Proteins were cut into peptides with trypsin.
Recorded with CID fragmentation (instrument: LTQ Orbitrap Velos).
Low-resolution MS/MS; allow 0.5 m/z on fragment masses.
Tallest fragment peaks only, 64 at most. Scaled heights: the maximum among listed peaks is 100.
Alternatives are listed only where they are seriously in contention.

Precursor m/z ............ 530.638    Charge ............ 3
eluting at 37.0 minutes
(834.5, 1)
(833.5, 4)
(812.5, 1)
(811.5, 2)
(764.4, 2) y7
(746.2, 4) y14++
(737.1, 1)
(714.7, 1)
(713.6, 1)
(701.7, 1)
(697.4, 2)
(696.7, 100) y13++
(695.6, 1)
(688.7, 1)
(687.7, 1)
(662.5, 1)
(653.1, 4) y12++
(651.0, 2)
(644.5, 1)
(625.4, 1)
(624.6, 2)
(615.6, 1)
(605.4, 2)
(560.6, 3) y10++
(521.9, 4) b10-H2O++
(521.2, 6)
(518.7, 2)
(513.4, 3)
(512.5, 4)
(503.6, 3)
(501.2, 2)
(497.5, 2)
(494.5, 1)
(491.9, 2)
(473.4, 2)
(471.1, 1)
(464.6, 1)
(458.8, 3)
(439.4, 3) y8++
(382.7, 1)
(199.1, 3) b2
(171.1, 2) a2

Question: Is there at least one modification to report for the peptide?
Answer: No, there is none to report.

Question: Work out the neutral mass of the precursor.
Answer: Take the m/z, subtract 1.00728, multiply what remains by 3, and you get 1588.892 Da.

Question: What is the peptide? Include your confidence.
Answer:
#1 VVSGQIEIPHAQIAK (secure, 99%)

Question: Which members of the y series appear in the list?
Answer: y7, y8, y10, y12, y13 and y14.